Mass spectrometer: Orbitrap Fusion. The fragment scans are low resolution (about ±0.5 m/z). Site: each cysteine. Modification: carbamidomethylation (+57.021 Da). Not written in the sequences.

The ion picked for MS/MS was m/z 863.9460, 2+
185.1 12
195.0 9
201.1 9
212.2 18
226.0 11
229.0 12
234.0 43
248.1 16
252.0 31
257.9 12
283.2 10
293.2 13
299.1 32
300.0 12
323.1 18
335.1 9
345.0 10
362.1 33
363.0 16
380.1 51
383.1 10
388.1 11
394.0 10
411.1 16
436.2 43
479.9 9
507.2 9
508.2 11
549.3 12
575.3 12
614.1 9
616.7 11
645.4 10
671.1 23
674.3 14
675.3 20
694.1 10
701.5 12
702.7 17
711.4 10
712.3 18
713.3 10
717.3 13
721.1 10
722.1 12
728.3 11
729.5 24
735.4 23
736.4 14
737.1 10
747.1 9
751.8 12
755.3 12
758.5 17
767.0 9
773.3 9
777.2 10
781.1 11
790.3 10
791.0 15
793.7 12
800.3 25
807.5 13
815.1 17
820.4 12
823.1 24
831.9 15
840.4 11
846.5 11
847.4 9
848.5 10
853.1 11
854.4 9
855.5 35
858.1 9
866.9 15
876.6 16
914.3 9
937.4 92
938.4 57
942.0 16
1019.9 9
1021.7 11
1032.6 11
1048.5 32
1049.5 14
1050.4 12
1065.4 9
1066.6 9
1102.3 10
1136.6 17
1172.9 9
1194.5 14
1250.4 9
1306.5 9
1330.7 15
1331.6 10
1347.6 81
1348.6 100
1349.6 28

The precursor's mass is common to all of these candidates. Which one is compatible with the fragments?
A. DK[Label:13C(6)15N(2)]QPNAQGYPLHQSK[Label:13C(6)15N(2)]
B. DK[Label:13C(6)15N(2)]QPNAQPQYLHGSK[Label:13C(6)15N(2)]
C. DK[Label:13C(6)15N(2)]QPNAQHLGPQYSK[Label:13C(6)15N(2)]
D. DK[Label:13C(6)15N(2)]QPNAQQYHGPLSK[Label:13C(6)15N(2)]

Final answer: B, DK[Label:13C(6)15N(2)]QPNAQPQYLHGSK[Label:13C(6)15N(2)]. For the b and y ions, the match counts are 12 for A, 15 for B, 12 for C and 9 for D.

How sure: secure
Ions assigned:
- y3, 299.1
- y4, 436.2
- y5, 549.3
- y6, 712.3
- y7, 840.4
- y8, 937.4
- y9, 1065.4
- y10, 1136.6
- y11, 1250.4
- y12, 1347.6
- y12^2, 674.3
- b2, 252.0
- b3, 380.1
- b7, 790.3
- b2-H2O, 234.0
- b3-H2O, 362.1
- b7-NH3, 773.3
- y6 iso1, 713.3
- y8 iso1, 938.4